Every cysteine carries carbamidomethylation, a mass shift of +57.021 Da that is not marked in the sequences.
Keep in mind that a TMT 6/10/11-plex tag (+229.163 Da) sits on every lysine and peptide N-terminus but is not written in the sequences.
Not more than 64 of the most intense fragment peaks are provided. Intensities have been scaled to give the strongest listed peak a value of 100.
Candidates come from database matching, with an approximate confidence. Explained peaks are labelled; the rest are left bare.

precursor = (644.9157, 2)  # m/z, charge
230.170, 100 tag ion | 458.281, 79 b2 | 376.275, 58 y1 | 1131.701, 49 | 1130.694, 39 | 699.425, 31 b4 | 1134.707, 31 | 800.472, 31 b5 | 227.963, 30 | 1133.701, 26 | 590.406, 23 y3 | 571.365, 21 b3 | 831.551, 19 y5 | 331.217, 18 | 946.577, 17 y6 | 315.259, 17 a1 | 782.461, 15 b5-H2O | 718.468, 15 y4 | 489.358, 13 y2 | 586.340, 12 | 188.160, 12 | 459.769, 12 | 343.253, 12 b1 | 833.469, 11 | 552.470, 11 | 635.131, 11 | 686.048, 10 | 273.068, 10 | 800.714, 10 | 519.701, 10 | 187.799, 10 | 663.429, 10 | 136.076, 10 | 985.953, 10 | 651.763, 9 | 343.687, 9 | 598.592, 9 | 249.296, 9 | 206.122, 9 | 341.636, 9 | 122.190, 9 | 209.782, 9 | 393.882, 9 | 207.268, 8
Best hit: IDIQTLK (prob. 60%); or LDIQTIK (prob. 40%)

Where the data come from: Derived from Drosophila melanogaster. Sample details: material: embryos; time: 18-24 h after egg laying; extract: anti-HA immunoprecipitation; mixed conditions: BRWD3-HA IP and Oregon-R control IP, 3 replicates each. Protease: trypsin. Fragment spectra were generated by HCD and measured on Orbitrap Fusion.